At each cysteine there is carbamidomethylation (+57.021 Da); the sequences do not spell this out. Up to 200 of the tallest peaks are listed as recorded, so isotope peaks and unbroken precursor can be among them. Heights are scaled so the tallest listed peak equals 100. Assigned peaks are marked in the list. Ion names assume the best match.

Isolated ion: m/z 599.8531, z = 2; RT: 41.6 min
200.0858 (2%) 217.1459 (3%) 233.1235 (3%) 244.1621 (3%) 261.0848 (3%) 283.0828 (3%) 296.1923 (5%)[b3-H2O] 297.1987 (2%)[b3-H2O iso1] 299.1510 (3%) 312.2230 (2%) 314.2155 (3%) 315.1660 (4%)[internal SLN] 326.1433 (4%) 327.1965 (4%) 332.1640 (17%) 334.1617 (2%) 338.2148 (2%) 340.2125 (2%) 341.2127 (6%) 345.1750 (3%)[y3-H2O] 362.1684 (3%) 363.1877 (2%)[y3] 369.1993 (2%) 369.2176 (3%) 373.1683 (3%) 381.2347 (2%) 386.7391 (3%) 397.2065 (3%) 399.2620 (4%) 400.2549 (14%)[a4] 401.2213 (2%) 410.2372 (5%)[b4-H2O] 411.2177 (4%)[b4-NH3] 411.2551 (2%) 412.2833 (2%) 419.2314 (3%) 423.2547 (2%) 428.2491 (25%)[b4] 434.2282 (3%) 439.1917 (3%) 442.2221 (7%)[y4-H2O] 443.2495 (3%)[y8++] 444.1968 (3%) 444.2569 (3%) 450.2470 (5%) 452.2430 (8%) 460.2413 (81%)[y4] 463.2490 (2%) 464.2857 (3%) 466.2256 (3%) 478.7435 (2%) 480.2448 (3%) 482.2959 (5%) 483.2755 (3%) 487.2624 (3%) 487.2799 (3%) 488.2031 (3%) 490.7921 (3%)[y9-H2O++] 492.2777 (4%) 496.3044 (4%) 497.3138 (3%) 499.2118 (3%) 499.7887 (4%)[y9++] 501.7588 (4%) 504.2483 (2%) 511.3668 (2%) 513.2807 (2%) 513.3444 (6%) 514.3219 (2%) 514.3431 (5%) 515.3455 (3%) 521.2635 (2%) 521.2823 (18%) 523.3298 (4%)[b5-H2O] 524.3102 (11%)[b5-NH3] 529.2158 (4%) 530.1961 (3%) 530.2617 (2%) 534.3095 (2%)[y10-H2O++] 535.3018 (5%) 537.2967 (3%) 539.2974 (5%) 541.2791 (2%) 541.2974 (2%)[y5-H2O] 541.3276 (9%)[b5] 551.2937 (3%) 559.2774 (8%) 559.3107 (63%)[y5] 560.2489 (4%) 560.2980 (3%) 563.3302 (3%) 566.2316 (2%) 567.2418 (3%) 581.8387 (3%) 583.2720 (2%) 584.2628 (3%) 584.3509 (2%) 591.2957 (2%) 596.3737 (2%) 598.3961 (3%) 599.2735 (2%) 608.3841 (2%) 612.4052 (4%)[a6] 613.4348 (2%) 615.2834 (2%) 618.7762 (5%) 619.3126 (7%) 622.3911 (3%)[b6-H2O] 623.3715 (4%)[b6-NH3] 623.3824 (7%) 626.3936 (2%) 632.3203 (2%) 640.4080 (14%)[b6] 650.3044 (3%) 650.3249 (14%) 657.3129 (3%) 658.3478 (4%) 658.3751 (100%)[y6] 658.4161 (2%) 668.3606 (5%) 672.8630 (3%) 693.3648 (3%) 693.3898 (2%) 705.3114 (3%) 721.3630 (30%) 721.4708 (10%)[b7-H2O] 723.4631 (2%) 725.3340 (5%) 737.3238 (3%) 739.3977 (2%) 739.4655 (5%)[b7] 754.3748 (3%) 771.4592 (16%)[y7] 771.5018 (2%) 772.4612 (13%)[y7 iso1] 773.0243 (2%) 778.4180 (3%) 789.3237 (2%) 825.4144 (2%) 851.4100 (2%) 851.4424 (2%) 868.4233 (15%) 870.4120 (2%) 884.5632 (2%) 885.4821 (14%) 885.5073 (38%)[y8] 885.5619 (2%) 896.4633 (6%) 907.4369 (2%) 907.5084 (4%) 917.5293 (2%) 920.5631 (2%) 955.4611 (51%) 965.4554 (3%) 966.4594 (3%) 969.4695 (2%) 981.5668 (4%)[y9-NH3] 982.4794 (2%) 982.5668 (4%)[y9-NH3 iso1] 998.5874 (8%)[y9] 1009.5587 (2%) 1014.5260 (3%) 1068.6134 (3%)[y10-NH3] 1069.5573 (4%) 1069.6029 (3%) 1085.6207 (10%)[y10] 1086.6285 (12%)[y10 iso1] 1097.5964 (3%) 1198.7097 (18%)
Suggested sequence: LSLNIVVPTDK (confidence 99%)
PTMs: none
Formula: C54H95N13O17
Theoretical neutral mass: 1197.6969 Da
Mass error: -4.4 ppm
Bond coverage: 8 of 10
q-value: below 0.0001
Protein match: TonB-dependent receptor protein (CCNA_00224, A0A0H3C698)
Position in protein: 529-539
Looks chimeric with: MLSFAEAGFRA, charge 2, m/z 600.30; its peaks: 332.1640 is b3, 450.2470 is y4, 521.2823 is y5, 650.3249 is y6, 721.3630 is y7, 868.4233 is y8, 955.4611 is y9

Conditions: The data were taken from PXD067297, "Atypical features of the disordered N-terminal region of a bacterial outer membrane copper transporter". Sample organism: Caulobacter vibrioides NA1000. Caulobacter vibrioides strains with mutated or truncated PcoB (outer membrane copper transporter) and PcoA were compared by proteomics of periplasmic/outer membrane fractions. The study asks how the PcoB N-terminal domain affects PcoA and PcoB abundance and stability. Conditions of this sample: strain: NA1000; medium: PYE. Protease for the digest: trypsin. For these measurements the instrument was timsTOF Pro.